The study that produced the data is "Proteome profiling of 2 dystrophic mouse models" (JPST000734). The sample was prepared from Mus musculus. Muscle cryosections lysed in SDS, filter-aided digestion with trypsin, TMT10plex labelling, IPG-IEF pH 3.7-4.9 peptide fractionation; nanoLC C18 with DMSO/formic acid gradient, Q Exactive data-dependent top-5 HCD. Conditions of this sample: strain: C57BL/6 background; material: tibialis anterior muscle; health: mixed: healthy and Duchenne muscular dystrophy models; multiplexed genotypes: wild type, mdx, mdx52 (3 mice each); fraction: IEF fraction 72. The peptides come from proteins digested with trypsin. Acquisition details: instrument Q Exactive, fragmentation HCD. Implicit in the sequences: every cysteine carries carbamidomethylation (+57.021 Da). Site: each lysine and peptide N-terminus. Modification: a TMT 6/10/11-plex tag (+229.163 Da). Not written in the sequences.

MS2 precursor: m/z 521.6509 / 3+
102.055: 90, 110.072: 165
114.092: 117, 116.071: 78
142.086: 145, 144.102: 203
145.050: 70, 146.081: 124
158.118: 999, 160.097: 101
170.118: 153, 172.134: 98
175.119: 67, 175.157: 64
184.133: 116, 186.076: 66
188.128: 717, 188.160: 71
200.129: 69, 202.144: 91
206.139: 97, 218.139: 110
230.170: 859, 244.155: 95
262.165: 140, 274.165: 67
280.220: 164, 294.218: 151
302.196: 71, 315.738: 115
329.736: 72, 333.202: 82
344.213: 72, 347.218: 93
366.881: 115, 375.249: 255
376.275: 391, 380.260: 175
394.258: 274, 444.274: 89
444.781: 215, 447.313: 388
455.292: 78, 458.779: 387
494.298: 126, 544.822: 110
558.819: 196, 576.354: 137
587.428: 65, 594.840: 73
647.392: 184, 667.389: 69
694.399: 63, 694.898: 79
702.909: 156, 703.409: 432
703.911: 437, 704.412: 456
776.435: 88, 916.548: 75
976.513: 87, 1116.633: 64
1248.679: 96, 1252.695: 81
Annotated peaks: y1 (376.275) | y2 (447.313) | y3 (576.354) | y4 (647.392) | y5 (776.435) | y7 (976.513) | b1 (587.428) | b1^2 (294.218) | b2^2 (329.736) | b3^2 (394.258) | b4 (916.548) | b4^2 (458.779) | b5^2 (494.298) | b6 (1116.633) | b6^2 (558.819) | immonium E (102.055) | cleaved tag (230.170)
Candidates, best first:
1) KAEEAEAK (99%)
PTMs: only the fixed ones; Calculated mass: 1561.9284 Da; Matched intensity: 32%; Bond coverage: 7 of 7; Protein: Ubiquitin-associated protein 1 (Ubap1, Q8BH48); Protein's organism: Mus musculus; Measured neutral mass: 1561.931 Da; Residues whose order the peaks leave open: none